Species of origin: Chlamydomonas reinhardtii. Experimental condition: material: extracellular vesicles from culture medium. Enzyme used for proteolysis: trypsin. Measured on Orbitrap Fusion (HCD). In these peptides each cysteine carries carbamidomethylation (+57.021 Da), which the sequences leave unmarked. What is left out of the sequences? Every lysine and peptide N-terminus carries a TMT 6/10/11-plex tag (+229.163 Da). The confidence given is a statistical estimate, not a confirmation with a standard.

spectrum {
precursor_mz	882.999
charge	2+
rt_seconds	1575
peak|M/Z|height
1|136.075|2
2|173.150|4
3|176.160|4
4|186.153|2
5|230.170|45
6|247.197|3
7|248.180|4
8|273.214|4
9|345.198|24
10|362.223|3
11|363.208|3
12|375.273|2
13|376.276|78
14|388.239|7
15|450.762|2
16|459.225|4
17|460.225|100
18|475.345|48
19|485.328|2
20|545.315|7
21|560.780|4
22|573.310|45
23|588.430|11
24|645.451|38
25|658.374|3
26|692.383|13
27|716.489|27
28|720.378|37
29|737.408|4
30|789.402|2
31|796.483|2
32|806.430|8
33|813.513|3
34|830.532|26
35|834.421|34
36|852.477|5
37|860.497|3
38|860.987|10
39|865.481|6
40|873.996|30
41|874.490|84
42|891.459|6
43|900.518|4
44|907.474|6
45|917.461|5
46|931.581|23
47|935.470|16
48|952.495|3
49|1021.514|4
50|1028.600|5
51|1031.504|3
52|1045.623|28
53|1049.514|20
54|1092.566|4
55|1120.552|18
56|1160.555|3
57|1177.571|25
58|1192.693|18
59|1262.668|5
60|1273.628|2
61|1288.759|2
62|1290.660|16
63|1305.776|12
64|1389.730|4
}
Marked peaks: 376.276: y1 +K, 475.345: y2 +V, 588.430: y3 +I, 645.451: y4 +G, 716.489: y5 +A, 830.532: y6 +N, 931.581: y7 +T, 1045.623: y8 +N, 1192.693: y9 +F, 1305.776: y10 +L, 345.198: b1 +D, 460.225: b2 +D, 573.310: b3 +L, 720.378: b4 +F, 834.421: b5 +N, 935.470: b6 +T, 1049.514: b7 +N, 1120.552: b8 +A, 1177.571: b9 +G, 1290.660: b10 +I, 1389.730: b11 +V, 813.513: y6-NH3, 1028.600: y8-NH3, 1288.759: y10-NH3, 917.461: b6-H2O, 1031.504: b7-H2O, 1160.555: b9-NH3, 1273.628: b10-NH3, 545.315: a3, 692.383: a4, 806.430: a5, 907.474: a6, 1021.514: a7, 1262.668: a10, 873.996: precursor-H2O++, 874.490: precursor-NH3++, 230.170: intact tag
Possible peptides: {"DDLFNTNAGIVK": 0.99}
PTMs: only the fixed ones
Molecular formula: C73[13C]8H131N17[15N]2O24
Bonds covered: 11 of 11
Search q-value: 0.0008
From protein: malate dehydrogenase (MDH2, P93106)
Residues: 123-134
Species: Chlamydomonas reinhardtii
Observed mass: 1763.983 Da